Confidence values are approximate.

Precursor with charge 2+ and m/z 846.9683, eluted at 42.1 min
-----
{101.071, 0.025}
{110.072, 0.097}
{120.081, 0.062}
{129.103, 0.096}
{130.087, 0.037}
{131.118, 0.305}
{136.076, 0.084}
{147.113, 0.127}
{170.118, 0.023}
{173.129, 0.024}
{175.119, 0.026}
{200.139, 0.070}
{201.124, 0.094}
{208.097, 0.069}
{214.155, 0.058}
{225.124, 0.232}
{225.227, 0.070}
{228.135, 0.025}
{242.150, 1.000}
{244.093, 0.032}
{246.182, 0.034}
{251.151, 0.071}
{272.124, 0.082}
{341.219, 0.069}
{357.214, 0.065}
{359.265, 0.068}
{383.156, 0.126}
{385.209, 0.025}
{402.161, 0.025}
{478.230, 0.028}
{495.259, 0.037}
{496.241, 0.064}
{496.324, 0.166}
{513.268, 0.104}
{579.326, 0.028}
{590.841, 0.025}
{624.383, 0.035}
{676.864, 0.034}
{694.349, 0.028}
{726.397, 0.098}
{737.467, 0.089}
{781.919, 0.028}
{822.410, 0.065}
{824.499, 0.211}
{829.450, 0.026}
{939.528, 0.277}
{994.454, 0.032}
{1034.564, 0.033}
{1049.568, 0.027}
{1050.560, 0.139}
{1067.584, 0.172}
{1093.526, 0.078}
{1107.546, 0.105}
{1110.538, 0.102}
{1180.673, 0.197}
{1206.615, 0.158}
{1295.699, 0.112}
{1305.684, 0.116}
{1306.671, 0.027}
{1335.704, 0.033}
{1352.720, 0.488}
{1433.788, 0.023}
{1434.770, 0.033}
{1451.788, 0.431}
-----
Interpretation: LQVGDLQDSLQHLVK
Confidence: 0.99
Could also be: n/a
PTMs: none
Elemental formula: C74H125N21O24
Calculated monoisotopic mass: 1691.9206 Da
Explained intensity: 75%
Source protein: Interleukin-1 receptor-like 1 (Il1rl1, P14719)
Protein's organism: Mus musculus
Neutral mass: 1691.922 Da
Order not shown by the fragments: L1-Q2
Annotated peaks:
mz,ion
101.071,immonium Q
110.072,immonium H
129.103,y1-H2O+
130.087,y1-NH3+
147.113,y1+
173.129,int. SL-CO
200.139,int. QV-CO
201.124,int. SL
214.155,a2+
225.124,b2-NH3+
228.135,int. QV
242.150,b2+
244.093,int. QD
246.182,y2+
251.151,int. HL
272.124,int. VGD
341.219,b3+
359.265,y3+
385.209,int. VGDL
495.259,b5-H2O+
496.241,b5-NH3+
496.324,y4+
513.268,b5+
590.841,y10++
624.383,y5+
676.864,y12++
726.397,y13++
737.467,y6+
781.919,y14-NH3++
824.499,y7+
939.528,y8+
1049.568,y9-H2O+
1050.560,y9-NH3+
1067.584,y9+
1180.673,y10+
1295.699,y11+
1352.720,y12+
1433.788,y13-H2O+
1434.770,y13-NH3+
1451.788,y13+

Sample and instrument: Sample source (organism): Mus musculus. The sample: strain: NIH3T3; material: cell lysate; extract: biotinylated 20(S)-hydroxycholesterol probe pulldown. The digest was prepared with trypsin. The fragmentation method was HCD.